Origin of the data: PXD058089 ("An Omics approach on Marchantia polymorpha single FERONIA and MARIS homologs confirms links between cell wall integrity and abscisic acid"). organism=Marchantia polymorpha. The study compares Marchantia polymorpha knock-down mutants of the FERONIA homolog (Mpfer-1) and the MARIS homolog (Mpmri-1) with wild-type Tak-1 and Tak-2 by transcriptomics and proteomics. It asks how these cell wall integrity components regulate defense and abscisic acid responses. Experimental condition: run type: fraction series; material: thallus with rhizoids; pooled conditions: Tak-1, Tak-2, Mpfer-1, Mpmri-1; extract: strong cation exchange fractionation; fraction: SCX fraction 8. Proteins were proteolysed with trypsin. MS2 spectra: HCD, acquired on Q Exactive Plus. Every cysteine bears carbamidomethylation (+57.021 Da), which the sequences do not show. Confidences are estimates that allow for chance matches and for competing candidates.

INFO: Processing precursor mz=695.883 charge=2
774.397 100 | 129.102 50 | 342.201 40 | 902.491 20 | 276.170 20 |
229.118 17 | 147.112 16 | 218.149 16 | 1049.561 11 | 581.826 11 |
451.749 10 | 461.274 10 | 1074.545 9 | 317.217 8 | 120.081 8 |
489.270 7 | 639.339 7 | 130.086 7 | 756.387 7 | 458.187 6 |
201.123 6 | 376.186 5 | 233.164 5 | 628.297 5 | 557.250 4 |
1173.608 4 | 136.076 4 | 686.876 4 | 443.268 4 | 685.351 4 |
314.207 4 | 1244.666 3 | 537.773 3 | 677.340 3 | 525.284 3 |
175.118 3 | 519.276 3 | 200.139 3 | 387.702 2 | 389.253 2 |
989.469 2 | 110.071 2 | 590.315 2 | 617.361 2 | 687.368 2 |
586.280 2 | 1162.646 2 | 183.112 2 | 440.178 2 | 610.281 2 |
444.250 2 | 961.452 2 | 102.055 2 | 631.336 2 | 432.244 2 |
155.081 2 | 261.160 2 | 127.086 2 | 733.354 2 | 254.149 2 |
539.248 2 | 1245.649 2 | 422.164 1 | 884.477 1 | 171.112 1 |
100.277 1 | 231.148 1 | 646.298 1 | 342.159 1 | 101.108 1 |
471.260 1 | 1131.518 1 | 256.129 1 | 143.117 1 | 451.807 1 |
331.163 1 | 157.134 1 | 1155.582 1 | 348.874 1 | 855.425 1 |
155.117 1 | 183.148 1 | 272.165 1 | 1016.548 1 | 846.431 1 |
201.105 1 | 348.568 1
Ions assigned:
| m/z | ion |
|---|---|
| 147.112 | y1 |
| 218.149 | y2 |
| 317.217 | y3 |
| 432.244 | y4 |
| 519.276 | y5 |
| 590.315 | y6 |
| 677.340 | y7 |
| 774.397 | y8 |
| 387.702 | y8 2+ |
| 902.491 | y9 |
| 451.749 | y9 2+ |
| 1049.561 | y10 |
| 525.284 | y10 2+ |
| 1162.646 | y11 |
| 581.826 | y11 2+ |
| 639.339 | y12 2+ |
| 229.118 | b2 |
| 342.201 | b3 |
| 489.270 | b4 |
| 617.361 | b5 |
| 1074.545 | b10 |
| 537.773 | b10 2+ |
| 1173.608 | b11 |
| 129.102 | y1-H2O |
| 130.086 | y1-NH3 |
| 200.139 | y2-H2O |
| 756.387 | y8-H2O |
| 884.477 | y9-H2O |
| 471.260 | b4-H2O |
| 201.123 | a2 |
| 314.207 | a3 |
| 461.274 | a4 |
| 686.876 | p-H2O 2+ |
| 687.368 | p-NH3 2+ |
| 143.117 | int. VA-CO |
| 171.112 | int. VA |
| 233.164 | int. LF-CO |
| 256.129 | int. PSA |
| 261.160 | int. LF |
| 276.170 | int. FK |
| 376.186 | int. DLF |
| 389.253 | int. LFK |
| 458.187 | int. PSASD |
| 101.108 | K immonium |
| 120.081 | F immonium |
Candidate: LDLFKPSASDVAK (high)
Mods: none; Elemental formula: C63H103N15O20; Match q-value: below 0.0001; From protein: phosphoserine phosphatase (AXG93_3217s1560, A0A176VWF6); Position in protein: 149-161; Protein's organism: Marchantia polymorpha; Stretches of unproven order: none